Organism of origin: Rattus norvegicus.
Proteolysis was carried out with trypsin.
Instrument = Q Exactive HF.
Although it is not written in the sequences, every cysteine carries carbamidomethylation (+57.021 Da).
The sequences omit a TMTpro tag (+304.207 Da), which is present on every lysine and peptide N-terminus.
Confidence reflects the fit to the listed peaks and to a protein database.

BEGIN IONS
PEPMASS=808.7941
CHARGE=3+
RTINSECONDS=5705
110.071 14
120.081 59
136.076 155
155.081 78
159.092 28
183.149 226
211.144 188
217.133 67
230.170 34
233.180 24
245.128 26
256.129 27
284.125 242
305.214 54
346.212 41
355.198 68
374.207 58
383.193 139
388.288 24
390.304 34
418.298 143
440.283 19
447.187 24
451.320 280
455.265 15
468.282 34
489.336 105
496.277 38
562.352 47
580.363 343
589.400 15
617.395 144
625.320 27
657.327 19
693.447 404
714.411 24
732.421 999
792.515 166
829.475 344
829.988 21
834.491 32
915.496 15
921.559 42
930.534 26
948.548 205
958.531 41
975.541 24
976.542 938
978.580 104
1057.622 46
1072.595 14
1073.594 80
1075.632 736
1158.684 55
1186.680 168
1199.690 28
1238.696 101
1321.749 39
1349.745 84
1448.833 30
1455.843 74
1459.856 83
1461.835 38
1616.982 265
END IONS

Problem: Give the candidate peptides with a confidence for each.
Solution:
1. LAQDPFPLYPGEVLEK [very strong, 99%]

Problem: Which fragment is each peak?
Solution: 120.081 is immonium F, 136.076 is immonium Y, 155.081 is internal PG, 183.149 is internal PL-CO, 211.144 is internal PL, 217.133 is internal PF-CO, 245.128 is internal PF, 284.125 is internal PGE, 305.214 is cleaved tag, 374.207 is internal PLY, 383.193 is internal PGEV, 390.304 is a1, 418.298 is b1, 447.187 is internal YPGE, 451.320 is y1, 455.265 is internal PFPL, 489.336 is b2, 496.277 is internal PGEVL, 562.352 is y2-H2O, 580.363 is y2, 589.400 is a3, 617.395 is b3, 625.320 is internal PGEVLE, 657.327 is internal PLYPGE, 693.447 is y3, 714.411 is b4-H2O, 732.421 is b4, 792.515 is y4, 829.475 is b5, 921.559 is y5, 948.548 is a6, 958.531 is b6-H2O, 976.542 is b6, 978.580 is y6, 1057.622 is y7-H2O, 1073.594 is b7, 1075.632 is y7, 1158.684 is a8, 1186.680 is b8, 1238.696 is y8, 1321.749 is a9, 1349.745 is b9, 1448.833 is y10

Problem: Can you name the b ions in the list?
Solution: b1, b2, b3, b4, b5, b6, b7, b8 and b9.

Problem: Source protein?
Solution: Major vault protein (Mvp, Q62667), residues 92 to 107.

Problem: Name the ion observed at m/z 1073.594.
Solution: m/z 1073.594 = b7; the first 7 residues (LAQDPFP), charge 1+.